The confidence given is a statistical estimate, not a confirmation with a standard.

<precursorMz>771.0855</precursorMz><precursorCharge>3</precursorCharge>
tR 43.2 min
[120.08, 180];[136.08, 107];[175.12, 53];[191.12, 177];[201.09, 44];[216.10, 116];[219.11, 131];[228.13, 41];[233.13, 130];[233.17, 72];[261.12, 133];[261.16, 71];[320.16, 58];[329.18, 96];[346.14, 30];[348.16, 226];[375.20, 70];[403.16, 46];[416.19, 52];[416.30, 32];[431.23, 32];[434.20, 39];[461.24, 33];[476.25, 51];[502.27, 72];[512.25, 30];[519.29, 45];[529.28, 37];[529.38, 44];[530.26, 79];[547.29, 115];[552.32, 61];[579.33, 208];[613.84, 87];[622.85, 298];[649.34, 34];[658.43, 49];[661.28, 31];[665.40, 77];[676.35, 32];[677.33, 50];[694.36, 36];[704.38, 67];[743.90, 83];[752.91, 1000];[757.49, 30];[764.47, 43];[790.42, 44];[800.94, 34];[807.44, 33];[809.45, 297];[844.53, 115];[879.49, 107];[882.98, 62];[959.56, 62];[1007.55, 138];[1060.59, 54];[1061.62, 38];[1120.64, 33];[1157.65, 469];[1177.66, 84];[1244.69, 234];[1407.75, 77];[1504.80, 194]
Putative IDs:
1) AFTNLFLPYSPTDSVELKLR (0.99)
Modifications: none
Formula: C108H167N25O31
Precursor error: +3.8 ppm
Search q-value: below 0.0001
Stretches of unproven order: A1-F2, K18-L19
Peak assignments: {"imm(F)": 120.08, "imm(Y)": 136.08, "y1+": 175.12, "a2+": 191.12, "internal TN": 216.10, "b2+": 219.11, "internal NL": 228.13, "internal PY-CO": 233.13, "internal LF-CO": 233.17, "internal PY": 261.12, "internal LF": 261.16, "b3+": 320.16, "internal TNL": 329.18, "internal PYS": 348.16, "internal NLF": 375.20, "b4-H2O+": 416.19, "y3+": 416.30, "b4+": 434.20, "internal LPYS": 461.24, "internal FTNL": 476.25, "a5+": 519.29, "b5-H2O+": 529.28, "y4+": 529.38, "b5-NH3+": 530.26, "b5+": 547.29, "y10++": 579.33, "y11-H2O++": 613.84, "y11++": 622.85, "y5+": 658.43, "internal PYSPTD": 661.28, "b6-H2O+": 676.35, "b6-NH3+": 677.33, "b6+": 694.36, "y12++": 704.38, "y13-H2O++": 743.90, "y13++": 752.91, "y6+": 757.49, "b7-NH3+": 790.42, "y14-NH3++": 800.94, "b7+": 807.44, "y14++": 809.45, "y7+": 844.53, "y15++": 882.98, "y8+": 959.56, "y9+": 1060.59, "y10+": 1157.65, "y11+": 1244.69, "y12+": 1407.75, "y13+": 1504.80}
Probable second peptide in the scan: EAYGLQDVLTLYR (2+), giving b2+ 201.09, y4+ 552.32, y5+ 665.40, y6+ 764.47, y7+ 879.49, y8+ 1007.55, y9+ 1120.64, y10+ 1177.66

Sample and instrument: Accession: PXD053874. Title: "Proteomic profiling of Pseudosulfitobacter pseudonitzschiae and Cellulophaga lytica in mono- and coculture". Species listed for the study: Cellulophaga lytica and Pseudosulfitobacter pseudonitzschiae. Conditions of this sample: material: cells from agar colonies; medium: RMAR agar (1.2% agar). Protease for the digest: trypsin. Precursors were fragmented using HCD; instrument: Orbitrap Exploris 480.